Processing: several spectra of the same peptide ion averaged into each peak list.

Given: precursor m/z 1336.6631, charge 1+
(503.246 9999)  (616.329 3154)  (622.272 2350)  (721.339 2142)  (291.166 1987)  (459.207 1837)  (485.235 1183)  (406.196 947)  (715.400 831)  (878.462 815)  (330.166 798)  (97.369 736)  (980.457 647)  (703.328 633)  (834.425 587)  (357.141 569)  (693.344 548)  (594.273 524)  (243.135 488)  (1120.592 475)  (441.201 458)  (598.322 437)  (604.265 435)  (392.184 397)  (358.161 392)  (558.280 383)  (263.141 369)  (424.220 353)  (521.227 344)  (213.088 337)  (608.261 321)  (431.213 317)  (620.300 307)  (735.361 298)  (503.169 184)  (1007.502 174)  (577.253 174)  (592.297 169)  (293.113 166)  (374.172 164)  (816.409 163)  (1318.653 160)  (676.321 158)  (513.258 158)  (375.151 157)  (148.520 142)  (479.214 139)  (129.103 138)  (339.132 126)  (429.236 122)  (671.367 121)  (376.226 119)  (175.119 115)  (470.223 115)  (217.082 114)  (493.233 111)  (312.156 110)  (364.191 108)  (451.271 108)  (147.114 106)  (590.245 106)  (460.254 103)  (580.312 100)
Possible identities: {"TDLEYVLPDGSK": "99%"}
Elemental formula: C59H93N13O22 | Intensity explained: 81% | Backbone bonds with an ion: 9 of 11 | Source protein: Mannonate dehydratase (uxuA, P24215) | Location: 113-124 | Order not fixed by the main ion series: T1-D2, G10-S11
Ions assigned:
(503.246 9999) [y5]  (616.329 3154) [y6]  (622.272 2350) [b5]  (721.339 2142) [b6]  (291.166 1987) [y3]  (459.207 1837) [b4]  (485.235 1183) [none]  (406.196 947) [y4]  (715.400 831) [y7]  (878.462 815) [y8]  (330.166 798) [b3]  (97.369 736) [none]  (980.457 647) [none]  (703.328 633) [b6-H2O]  (834.425 587) [b7]  (357.141 569) [internal PDGS]  (693.344 548) [a6]  (594.273 524) [a5]  (243.135 488) [internal LE]  (1120.592 475) [y10]  (441.201 458) [none]  (598.322 437) [y6-H2O]  (604.265 435) [none]  (392.184 397) [internal EYV]  (358.161 392) [internal DLE]  (558.280 383) [none]  (263.141 369) [internal YV]  (424.220 353) [none]  (521.227 344) [internal DLEY]  (213.088 337) [internal PD]  (608.261 321) [none]  (431.213 317) [a4]  (620.300 307) [none]  (735.361 298) [none]  (503.169 184) [none]  (1007.502 174) [y9]  (577.253 174) [none]  (592.297 169) [none]  (293.113 166) [internal EY]  (374.172 164) [internal EYV-H2O]  (816.409 163) [b7-H2O]  (1318.653 160) [precursor-H2O]  (676.321 158) [none]  (513.258 158) [none]  (375.151 157) [none]  (148.520 142) [none]  (479.214 139) [none]  (129.103 138) [y1-H2O]  (339.132 126) [none]  (429.236 122) [none]  (671.367 121) [none]  (376.226 119) [internal YVL]  (175.119 115) [none]  (470.223 115) [none]  (217.082 114) [b2]  (493.233 111) [none]  (312.156 110) [none]  (364.191 108) [none]  (451.271 108) [none]  (147.114 106) [y1]  (590.245 106) [none]  (460.254 103) [none]  (580.312 100) [none]

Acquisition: Sample origin: Escherichia coli. Dissociation method: HCD.